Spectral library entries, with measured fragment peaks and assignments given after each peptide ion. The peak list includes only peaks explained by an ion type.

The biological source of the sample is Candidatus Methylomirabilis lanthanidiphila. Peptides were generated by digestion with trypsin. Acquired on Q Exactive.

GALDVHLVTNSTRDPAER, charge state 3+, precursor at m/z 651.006
[129.066,78] <b2>
[157.134,41] <int. AL-CO>
[173.128,50] <int. VT-CO>
[175.119,416] <y1>
[185.129,46] <int. AL>
[185.165,86] <int. LV-CO>
[201.123,35] <int. VT>
[213.160,38] <int. LV>
[223.156,40] <int. HL-CO>
[229.118,103] <int. LD>
[237.135,60] <int. VH>
[242.150,121] <b3>
[251.150,86] <int. HL>
[352.163,46] <int. DVH>
[357.177,227] <b4>
[428.252,50] <a5>
[456.244,51] <b5>
[465.244,53] <int. LDVH>
[472.252,999] <y4>
[593.307,90] <b6>
[706.391,75] <b7>
[1146.542,103] <y10>
[1245.618,271] <y11>
[1358.704,448] <y12>
[1495.764,935] <y13>
[1594.826,286] <y14>
[1709.854,406] <y15>
[1822.943,70] <y16>
Est. probability: 0.99

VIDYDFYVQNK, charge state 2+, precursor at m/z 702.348
[129.102,285] <y1-H2O>
[130.087,83] <y1-NH3>
[136.076,295] <immonium Y>
[147.113,121] <y1>
[185.165,999] <a2>
[201.123,83] <int. ID-CO>
[213.160,252] <b2>
[228.134,64] <int. VQ>
[229.118,81] <int. ID>
[235.143,42] <int. YV-CO>
[243.110,65] <int. QN>
[251.102,127] <int. DY-CO>
[261.155,158] <y2>
[263.102,48] <int. DF>
[263.140,41] <int. YV>
[279.098,84] <int. DY>
[311.139,60] <int. FY>
[328.187,215] <b3>
[371.204,122] <y3-H2O>
[372.186,237] <y3-NH3>
[389.215,186] <y3>
[394.125,189] <int. DYD>
[426.165,158] <int. YDF>
[488.283,219] <y4>
[525.233,48] <int. DFYV>
[541.191,113] <int. DYDF>
[651.348,122] <y5>
[798.417,258] <y6>
[913.443,170] <y7>
[1076.510,153] <y8>
[1174.515,64] <y9-NH3>
[1191.532,485] <y9>
Est. probability: 0.99

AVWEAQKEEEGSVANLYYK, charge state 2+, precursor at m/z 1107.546
[129.102,999] <y1-H2O>
[130.086,287] <y1-NH3>
[136.076,766] <immonium Y>
[147.113,464] <y1>
[171.112,162] <b2>
[310.175,381] <y2>
[357.190,340] <b3>
[387.165,313] <int. WEA>
[473.239,419] <y3>
[486.232,285] <b4>
[557.273,247] <b5>
[771.403,435] <y6>
[820.400,256] <y14-H2O++>
[1014.516,333] <y9>
[1514.685,388] <b14>
[1529.737,327] <y13>
Est. probability: 0.99

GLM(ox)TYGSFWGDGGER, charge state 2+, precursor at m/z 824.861
[120.078,958] <immonium F>
[136.076,972] <immonium Y>
[143.118,390] <a2>
[159.092,938] <immonium W>
[171.113,281] <b2>
[175.119,966] <y1>
[286.152,318] <y2-H2O>
[292.130,146] <int. GSF>
[318.147,143] <b3>
[418.203,476] <y4>
[590.255,311] <y6>
[776.345,158] <y7>
[1010.438,181] <y9>
[1067.455,999] <y10>
[1230.535,183] <y11>
[1331.567,257] <y12>
Est. probability: 0.99